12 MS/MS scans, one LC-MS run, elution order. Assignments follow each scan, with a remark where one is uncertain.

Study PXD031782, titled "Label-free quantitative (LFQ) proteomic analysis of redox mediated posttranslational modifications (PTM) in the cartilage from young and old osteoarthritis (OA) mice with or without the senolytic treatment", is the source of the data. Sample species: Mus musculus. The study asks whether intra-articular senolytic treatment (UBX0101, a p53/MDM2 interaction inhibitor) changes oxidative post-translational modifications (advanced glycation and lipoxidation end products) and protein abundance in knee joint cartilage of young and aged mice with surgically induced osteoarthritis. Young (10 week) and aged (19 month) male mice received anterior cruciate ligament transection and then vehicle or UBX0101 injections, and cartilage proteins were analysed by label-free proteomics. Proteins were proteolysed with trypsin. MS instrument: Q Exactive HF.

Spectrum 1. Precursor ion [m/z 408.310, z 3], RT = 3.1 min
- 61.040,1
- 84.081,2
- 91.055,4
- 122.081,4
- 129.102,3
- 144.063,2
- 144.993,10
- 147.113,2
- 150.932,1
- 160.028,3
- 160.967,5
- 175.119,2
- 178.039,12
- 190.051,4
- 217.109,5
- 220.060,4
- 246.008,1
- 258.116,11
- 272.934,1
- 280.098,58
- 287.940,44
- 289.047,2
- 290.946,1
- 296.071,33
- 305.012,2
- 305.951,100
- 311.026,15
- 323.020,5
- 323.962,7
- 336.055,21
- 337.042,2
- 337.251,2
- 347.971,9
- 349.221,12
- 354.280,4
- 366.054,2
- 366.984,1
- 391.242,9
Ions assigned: nothing assigned
Candidate: not identified

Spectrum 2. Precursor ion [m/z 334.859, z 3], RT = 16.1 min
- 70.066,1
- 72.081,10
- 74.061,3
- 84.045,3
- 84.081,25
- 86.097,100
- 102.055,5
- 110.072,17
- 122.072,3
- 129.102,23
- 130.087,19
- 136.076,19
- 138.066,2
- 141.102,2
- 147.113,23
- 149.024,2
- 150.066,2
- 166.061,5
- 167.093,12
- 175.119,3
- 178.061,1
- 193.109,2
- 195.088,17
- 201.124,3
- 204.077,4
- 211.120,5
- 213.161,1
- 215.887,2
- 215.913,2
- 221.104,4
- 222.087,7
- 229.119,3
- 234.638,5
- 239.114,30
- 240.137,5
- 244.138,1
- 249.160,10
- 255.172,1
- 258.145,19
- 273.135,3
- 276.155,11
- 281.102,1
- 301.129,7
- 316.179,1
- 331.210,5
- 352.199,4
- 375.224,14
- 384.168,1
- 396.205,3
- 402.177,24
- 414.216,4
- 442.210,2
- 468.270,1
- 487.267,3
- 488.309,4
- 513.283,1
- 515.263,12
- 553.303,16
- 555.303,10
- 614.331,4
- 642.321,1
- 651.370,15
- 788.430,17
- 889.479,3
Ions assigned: y1 +K = 147.113 | y1^2 = 74.061 | y2 +E = 276.155 | y3 +V = 375.224 | y4 +I = 488.309 | y5 +Y = 651.370 | y6 +H = 788.430 | y7 +T = 889.479 | b3 +ITH = 352.199 | b4 +Y = 515.263 | y1-H2O = 129.102 | y1-NH3 = 130.087 | y2-H2O = 258.145 | a4 = 487.267 | internal-VE-CO = 201.124 | internal-TH-CO = 211.120 | internal-IV = 213.161 | internal-TH-H2O = 221.104 | internal-VE = 229.119 | internal-TH = 239.114 | internal-HY-CO = 273.135 | internal-HY = 301.129 | internal-THY-H2O = 384.168 | internal-THY = 402.177 | internal-HYI = 414.216 | internal-HYIV = 513.283 | Imm-V = 72.081 | Imm-E-H2O = 84.045 | Imm-K-NH3 = 84.081 | Imm-L/I = 86.097 | Imm-E = 102.055 | Imm-H = 110.072 | Imm-Y = 136.076
Candidate: ITHYIVEK [confident, 99%]
Formula: C47H75N11O13; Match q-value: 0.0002

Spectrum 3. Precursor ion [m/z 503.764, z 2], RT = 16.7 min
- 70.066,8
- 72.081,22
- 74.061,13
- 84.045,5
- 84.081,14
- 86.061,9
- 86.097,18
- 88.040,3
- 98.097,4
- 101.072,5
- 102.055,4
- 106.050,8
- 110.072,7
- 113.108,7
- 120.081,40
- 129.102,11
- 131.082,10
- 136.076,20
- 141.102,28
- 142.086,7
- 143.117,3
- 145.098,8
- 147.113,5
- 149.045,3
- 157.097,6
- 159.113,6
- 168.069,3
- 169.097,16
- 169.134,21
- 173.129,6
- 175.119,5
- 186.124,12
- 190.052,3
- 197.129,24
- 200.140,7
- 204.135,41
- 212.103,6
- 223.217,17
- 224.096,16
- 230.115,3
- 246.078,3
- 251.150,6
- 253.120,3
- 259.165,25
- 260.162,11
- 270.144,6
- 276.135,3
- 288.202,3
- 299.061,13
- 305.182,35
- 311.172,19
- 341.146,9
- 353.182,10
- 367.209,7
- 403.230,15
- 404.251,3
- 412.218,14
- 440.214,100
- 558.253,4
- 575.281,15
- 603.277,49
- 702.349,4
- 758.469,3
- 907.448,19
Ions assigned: nothing assigned
Candidate: not identified

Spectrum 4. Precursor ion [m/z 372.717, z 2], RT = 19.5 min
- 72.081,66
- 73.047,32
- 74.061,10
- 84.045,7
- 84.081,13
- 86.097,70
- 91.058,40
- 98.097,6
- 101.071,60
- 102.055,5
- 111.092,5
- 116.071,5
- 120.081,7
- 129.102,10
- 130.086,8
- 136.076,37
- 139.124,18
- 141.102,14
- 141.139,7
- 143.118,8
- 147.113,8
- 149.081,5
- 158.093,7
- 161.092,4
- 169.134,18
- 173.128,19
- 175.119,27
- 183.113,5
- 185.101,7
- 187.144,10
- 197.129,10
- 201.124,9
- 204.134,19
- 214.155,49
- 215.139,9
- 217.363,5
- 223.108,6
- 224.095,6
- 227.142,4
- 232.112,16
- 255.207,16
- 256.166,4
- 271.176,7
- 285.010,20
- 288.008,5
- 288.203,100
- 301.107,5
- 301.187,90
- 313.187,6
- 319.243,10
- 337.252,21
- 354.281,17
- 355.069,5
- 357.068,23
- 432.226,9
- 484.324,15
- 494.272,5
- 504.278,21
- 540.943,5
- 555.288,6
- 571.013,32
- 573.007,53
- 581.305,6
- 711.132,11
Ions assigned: nothing assigned
Candidate: no confident match

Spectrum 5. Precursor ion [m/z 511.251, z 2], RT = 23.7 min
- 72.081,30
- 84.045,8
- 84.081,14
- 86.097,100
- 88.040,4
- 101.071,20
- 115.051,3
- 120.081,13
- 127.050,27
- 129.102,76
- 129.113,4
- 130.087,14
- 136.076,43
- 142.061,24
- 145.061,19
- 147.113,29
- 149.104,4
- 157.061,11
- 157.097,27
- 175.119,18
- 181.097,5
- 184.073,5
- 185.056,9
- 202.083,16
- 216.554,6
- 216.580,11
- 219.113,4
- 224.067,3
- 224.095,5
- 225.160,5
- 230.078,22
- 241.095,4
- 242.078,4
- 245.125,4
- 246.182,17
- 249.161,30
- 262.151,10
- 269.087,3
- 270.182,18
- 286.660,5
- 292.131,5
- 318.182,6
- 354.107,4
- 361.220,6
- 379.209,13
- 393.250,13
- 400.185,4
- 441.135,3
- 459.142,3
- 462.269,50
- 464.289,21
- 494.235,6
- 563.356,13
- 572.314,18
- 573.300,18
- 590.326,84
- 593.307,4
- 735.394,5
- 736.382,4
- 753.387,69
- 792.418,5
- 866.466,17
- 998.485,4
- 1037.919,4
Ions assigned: nothing assigned
Candidate: no confident match

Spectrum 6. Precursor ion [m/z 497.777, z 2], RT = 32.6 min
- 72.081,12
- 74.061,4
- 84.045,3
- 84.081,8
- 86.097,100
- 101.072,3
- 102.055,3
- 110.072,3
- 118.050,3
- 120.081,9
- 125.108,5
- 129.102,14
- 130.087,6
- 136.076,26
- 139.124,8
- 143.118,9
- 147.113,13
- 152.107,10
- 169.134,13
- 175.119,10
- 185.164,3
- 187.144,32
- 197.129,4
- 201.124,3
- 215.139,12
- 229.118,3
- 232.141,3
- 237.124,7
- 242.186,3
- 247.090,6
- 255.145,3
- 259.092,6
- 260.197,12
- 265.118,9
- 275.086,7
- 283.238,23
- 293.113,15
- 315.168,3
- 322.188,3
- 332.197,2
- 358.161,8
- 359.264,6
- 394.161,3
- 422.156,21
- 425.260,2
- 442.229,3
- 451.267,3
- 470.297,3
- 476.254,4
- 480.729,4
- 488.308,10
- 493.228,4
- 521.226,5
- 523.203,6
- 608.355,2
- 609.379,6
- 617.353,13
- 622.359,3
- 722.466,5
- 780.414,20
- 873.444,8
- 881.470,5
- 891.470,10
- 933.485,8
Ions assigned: y1 +K = 147.113 | y2 +L = 260.197 | y3 +V = 359.264 | y4 +E = 488.308 | y5 +E = 617.353 | y6 +Y = 780.414 | y7 +T = 881.470 | b2 +LT = 215.139 | y1-H2O = 129.102 | y1-NH3 = 130.087 | y2-H2O = 242.186 | y4-H2O = 470.297 | b2-H2O = 197.129 | a2 = 187.144 | internal-EV-CO = 201.124 | internal-EV = 229.118 | internal-TY-CO = 237.124 | internal-EE = 259.092 | internal-TY = 265.118 | internal-YE = 293.113 | internal-EEV = 358.161 | internal-TYE = 394.161 | internal-YEE = 422.156 | internal-YEEV = 521.226 | internal-TYEE = 523.203 | Imm-V = 72.081 | Imm-T = 74.061 | Imm-E-H2O = 84.045 | Imm-K-NH3 = 84.081 | Imm-L/I = 86.097 | Imm-E = 102.055 | Imm-Y = 136.076
Candidate: LTYEEVLK [confident, 99%]
Formula: C46H75N9O15; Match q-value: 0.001

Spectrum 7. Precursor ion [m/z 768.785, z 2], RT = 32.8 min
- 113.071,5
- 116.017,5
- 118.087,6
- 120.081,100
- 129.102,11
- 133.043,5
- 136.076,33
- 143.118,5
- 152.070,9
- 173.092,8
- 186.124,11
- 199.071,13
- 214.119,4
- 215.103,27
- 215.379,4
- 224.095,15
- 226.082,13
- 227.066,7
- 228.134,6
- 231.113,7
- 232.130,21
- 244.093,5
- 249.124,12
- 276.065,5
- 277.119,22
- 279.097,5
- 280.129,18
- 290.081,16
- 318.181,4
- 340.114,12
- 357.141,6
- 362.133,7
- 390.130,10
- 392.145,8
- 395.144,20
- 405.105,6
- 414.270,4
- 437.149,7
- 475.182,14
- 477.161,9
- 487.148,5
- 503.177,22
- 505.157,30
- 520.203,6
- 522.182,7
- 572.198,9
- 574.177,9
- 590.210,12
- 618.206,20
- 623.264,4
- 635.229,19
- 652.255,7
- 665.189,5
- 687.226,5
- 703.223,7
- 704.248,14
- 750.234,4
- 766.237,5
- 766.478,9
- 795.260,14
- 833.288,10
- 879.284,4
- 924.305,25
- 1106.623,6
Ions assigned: nothing assigned
Candidate: no confident match

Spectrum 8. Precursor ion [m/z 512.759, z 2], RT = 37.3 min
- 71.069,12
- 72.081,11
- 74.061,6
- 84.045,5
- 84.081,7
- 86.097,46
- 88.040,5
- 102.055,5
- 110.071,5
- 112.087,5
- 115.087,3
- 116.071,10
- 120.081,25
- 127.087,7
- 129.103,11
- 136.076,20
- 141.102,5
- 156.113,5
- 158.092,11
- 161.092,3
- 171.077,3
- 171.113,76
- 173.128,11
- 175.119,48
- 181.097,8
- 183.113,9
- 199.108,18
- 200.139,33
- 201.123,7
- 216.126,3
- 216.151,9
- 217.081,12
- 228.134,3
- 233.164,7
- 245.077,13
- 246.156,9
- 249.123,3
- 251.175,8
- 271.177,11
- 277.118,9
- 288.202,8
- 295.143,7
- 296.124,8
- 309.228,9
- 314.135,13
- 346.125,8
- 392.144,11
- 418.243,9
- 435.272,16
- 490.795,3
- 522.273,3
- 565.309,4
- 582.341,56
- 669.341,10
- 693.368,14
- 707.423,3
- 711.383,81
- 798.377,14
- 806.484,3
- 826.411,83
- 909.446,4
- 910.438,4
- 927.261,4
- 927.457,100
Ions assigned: nothing assigned
Candidate: unidentified

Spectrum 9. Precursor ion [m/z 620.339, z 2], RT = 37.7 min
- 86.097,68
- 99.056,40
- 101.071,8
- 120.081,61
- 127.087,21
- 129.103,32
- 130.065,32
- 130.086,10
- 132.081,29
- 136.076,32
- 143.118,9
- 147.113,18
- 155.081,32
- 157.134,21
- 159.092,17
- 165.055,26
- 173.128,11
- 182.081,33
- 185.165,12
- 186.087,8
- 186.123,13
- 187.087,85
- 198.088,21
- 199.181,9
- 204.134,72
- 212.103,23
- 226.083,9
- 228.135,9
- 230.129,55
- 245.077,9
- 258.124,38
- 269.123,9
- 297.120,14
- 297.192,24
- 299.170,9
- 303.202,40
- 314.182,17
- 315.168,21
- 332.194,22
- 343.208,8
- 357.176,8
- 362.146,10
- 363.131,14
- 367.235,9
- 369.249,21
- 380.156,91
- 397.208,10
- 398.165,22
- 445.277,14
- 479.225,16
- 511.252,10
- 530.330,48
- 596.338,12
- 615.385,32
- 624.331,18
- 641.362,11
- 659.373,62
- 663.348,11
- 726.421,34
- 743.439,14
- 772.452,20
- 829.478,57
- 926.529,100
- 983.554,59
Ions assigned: y1 +K = 147.113 | y2 +G = 204.134 | y3 +Q = 332.194 | y4 +I = 445.277 | y6 +GL = 615.385 | y7 +Q = 743.439 | b2 +(pyro)-QN = 226.083 | b3 +A = 297.120 | b4 +T = 398.165 | y1-H2O = 129.103 | y1-NH3 = 130.086 | y2-H2O = 186.123 | y3-H2O = 314.182 | y3-NH3 = 315.168 | y7-NH3 = 726.421 | y9-NH3 = 926.529 | b4-H2O = 380.156 | b5-H2O = 479.225 | a2 = 198.088 | a3 = 269.123 | internal-QGL = 299.170 | Imm-L/I = 86.097 | Imm-Q = 101.071
Candidate: (pyro)-QNATVQGLIQGK [confident, 99%]
Formula: C53H90N16O18; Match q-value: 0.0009

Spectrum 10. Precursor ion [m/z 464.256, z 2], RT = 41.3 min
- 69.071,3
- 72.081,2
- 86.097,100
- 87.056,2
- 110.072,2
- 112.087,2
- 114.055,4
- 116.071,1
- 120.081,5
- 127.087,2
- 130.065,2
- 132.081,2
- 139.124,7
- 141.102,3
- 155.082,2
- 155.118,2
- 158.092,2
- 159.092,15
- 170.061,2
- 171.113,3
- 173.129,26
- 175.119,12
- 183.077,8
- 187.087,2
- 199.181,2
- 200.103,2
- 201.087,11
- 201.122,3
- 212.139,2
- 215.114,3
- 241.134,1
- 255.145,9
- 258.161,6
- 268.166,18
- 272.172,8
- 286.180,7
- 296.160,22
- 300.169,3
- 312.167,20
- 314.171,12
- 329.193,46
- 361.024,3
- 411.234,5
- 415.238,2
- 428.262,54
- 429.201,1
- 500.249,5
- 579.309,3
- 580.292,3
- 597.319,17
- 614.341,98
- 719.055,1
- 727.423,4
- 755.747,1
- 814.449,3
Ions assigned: y1 +R = 175.119 | y2 +P = 272.172 | y3 +G = 329.193 | y4 +V = 428.262 | y5 +W = 614.341 | y6 +I = 727.423 | b1 +(ac)-A = 114.055 | b2 +S = 201.087 | b3 +I = 314.171 | b4 +W = 500.249 | y1-NH3 = 158.092 | y2-NH3 = 255.145 | y3-NH3 = 312.167 | y4-NH3 = 411.234 | y5-NH3 = 597.319 | b2-H2O = 183.077 | b3-H2O = 296.160 | a3 = 286.180 | internal-GP-CO = 127.087 | internal-GP = 155.082 | internal-SI-CO = 173.129 | internal-SI = 201.122 | internal-IW = 300.169 | Imm-V = 72.081 | Imm-L/I = 86.097 | Imm-R-NH3 = 112.087 | Imm-W = 159.092
Candidate: (ac)-ASIWVGPR [confident, 99%]
Formula: C43H66N12O11; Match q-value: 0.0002

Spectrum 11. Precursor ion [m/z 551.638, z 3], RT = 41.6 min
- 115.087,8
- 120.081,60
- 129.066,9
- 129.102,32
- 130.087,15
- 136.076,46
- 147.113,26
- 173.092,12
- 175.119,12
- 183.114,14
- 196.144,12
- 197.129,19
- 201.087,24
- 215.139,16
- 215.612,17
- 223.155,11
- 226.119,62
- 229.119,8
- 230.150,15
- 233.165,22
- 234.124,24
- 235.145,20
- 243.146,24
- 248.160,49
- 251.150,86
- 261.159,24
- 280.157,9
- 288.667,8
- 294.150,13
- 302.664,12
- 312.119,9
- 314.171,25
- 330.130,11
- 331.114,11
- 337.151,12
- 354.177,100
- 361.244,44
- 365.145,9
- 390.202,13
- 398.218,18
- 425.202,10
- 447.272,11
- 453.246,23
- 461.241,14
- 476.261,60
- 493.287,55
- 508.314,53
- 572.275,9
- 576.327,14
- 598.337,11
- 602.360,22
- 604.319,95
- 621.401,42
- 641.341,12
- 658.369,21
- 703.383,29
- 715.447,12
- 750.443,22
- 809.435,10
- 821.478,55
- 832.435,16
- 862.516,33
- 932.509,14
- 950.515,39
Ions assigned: y1 +K = 147.113 | y2 +T = 248.160 | y3 +L = 361.244 | y4 +F = 508.314 | y5 +L = 621.401 | y6 +E = 750.443 | y7 +A = 821.478 | y8 +E = 950.515 | b2 +LH = 251.150 | b4 +PQ = 476.261 | b5 +Q = 604.319 | b5^2 = 302.664 | b6 +V = 703.383 | b7 +E = 832.435 | y1-H2O = 129.102 | y1-NH3 = 130.087 | y2-H2O = 230.150 | y8-H2O = 932.509 | b5-NH3^2 = 294.150 | a2 = 223.155 | a5 = 576.327 | internal-EA-CO = 173.092 | internal-LT-H2O = 197.129 | internal-EA = 201.087 | internal-LT = 215.139 | internal-PQ = 226.119 | internal-VE = 229.119 | internal-LF-CO = 233.165 | internal-LF = 261.159 | internal-EAE-H2O = 312.119 | internal-AEL = 314.171 | internal-EAE = 330.130 | internal-PQQ = 354.177 | internal-ELF = 390.202 | internal-PQQV = 453.246 | internal-AELF = 461.241 | Imm-F = 120.081
Candidate: LHPQQVEAELFLTK [confident, 99%]
Formula: C76H121N19O22; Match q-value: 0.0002

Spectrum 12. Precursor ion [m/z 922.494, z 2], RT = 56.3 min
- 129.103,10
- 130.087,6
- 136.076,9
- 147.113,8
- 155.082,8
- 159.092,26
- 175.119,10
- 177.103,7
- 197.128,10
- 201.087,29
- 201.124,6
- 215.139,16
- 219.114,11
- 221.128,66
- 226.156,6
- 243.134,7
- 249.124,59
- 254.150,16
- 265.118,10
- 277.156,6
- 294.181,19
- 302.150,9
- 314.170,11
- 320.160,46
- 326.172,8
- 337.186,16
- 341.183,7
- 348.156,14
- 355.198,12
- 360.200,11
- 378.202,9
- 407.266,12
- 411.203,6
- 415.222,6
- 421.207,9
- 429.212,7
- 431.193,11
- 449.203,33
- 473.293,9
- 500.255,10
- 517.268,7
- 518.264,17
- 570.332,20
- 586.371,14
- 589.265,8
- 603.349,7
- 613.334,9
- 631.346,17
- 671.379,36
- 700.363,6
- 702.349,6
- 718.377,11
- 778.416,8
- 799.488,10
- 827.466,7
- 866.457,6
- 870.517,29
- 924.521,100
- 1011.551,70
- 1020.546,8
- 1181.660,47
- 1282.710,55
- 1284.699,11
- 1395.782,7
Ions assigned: nothing assigned
Candidate: no reliable match